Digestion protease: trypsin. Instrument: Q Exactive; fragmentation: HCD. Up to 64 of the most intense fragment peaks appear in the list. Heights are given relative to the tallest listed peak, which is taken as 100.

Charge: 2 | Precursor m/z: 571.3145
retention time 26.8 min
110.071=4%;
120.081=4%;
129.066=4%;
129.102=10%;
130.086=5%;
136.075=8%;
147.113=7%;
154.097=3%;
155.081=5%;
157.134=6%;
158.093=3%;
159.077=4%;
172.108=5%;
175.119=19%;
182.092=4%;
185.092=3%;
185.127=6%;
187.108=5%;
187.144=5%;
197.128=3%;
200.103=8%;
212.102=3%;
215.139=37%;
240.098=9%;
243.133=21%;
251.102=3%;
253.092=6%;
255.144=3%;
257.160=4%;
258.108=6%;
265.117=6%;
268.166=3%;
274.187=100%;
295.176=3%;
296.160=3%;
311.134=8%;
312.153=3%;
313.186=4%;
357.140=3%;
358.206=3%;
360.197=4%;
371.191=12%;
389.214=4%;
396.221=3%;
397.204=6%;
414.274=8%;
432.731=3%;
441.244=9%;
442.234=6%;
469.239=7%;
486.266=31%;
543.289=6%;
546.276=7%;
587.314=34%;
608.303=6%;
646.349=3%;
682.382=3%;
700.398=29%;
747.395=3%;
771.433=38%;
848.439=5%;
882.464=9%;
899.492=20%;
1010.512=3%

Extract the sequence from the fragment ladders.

Precursor: m/z 571.3145; charge: 2+; neutral mass: 1140.614 Da.

y ions read from the C-terminal end; the starting point is water plus a proton (19.018):
y1 175.119: +156.101 = R
y2 274.187: +99.068 = V
y3 389.214: +115.027 = D
y4 486.266: +97.052 = P
y5 587.314: +101.048 = T
y6 700.398: +113.084 = L/I
y7 771.433: +71.035 = A
y8 899.492: +128.059 = Q
From: last y ion; to: whole peptide (MH+); difference: 242.13 = possibly E + L/I, or K + N

b ladder from the N-terminus, baseline proton = 1.007:
b2 243.133: +242.126 = possibly E + L/I, or K + N
b3 371.191: +128.058 = Q

Combined: <gap 242.126>QALTPDVR. These steps give only the mass of each gap. L = Leu or Ile.

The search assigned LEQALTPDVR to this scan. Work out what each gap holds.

- LE: calculated 242.127, observed 242.126
The peptide's calculated mass is 1140.614 Da.

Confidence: firm
Peak assignments:
274.187 y2
771.433 y7
215.139 a2
587.314 y5
486.266 y4
700.398 y6
243.133 b2
899.492 y8
175.119 y1
371.191 b3
441.244 y8-H2O++
240.098 EQ-H2O internal
882.464 y8-NH3
200.103 QA internal
469.239 y4-NH3
258.108 EQ internal
185.127 AL internal
157.134 AL-CO internal
172.108 QA-CO internal
257.160 y2-NH3
313.186 QAL internal
389.214 y3
682.382 y6-H2O
312.153 PDV internal
158.093 y1-NH3